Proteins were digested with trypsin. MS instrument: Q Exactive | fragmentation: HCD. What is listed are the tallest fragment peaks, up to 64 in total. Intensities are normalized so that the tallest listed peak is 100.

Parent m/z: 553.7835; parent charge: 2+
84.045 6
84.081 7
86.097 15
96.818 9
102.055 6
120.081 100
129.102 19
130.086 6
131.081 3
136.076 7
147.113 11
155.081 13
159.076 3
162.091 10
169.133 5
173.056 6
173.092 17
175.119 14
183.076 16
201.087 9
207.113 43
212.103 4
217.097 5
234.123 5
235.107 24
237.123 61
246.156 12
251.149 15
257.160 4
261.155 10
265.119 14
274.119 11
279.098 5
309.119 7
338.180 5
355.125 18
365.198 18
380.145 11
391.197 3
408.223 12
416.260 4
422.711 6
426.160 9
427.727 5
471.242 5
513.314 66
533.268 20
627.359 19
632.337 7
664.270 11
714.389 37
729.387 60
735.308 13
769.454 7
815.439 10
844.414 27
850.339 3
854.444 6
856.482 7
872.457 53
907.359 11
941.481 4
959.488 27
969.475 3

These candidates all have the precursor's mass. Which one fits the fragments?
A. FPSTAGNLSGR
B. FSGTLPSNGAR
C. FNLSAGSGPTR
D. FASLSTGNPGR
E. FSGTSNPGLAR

Option: E; peptide: FSGTSNPGLAR.

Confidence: 99%
Fragment ions: 86.097 immonium L/I | 120.081 immonium F | 131.081 internal-GT-CO | 155.081 internal-PG | 159.076 internal-GT | 175.119 y1 | 207.113 a2 | 212.103 internal-NP | 217.097 b2-H2O | 235.107 b2 | 246.156 y2 | 257.160 y5 2+ | 274.119 b3-H2O | 408.223 y8 2+ | 416.260 y4 | 427.727 y9-H2O 2+ | 471.242 y10-H2O 2+ | 513.314 y5 | 627.359 y6 | 714.389 y7 | 815.439 y8 | 854.444 y9-H2O | 872.457 y9 | 941.481 y10-H2O | 959.488 y10